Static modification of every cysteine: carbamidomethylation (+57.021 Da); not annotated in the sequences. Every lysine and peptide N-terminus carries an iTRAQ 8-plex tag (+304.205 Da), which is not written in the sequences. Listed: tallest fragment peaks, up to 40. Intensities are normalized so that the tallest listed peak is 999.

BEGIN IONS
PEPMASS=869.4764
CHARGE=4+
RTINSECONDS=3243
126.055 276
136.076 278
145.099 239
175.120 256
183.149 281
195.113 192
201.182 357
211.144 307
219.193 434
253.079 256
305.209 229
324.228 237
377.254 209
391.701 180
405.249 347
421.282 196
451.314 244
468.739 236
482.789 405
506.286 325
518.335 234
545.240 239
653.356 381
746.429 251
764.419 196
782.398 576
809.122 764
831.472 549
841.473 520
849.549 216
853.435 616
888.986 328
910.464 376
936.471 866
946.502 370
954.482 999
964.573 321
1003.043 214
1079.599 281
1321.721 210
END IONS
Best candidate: SNFEATPPPILIDNGLAVLEN[+0.9840]DKIER
Certainty: 90%
Matched intensity: 56%; Cleavages seen: 11 of 25; From protein: Chloride intracellular channel (C7M84_019937, A0A423SDD3); Location: 15-40; Organism: Penaeus vannamei; Observed mass: 3473.876 Da
Annotated peaks: y1 (175.120); int PI-28 (183.149); int PP (195.113); int PI (211.144); int PIL (324.228); int PPPI (405.249); int PPIL (421.282); y5(2+) (482.789); b2 (506.286); int PPPIL (518.335); b3 (653.356); b4 (782.398); y12(2+) (831.472); y4 (849.549); b5 (853.435); b6-18 (936.471); b6 (954.482); y5 (964.573); y6 (1079.599); y8 (1321.721)

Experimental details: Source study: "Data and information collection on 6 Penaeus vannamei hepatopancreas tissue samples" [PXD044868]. Sample source (organism): Penaeus vannamei. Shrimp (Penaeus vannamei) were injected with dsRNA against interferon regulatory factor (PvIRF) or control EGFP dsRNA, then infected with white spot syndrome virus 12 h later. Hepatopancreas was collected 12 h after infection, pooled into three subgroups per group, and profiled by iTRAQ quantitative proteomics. The sample: material: hepatopancreas; treatment: white spot syndrome virus infection; time: 12 h post infection. Peptides were generated by digestion with trypsin. Note that the instrument was Q Exactive HF.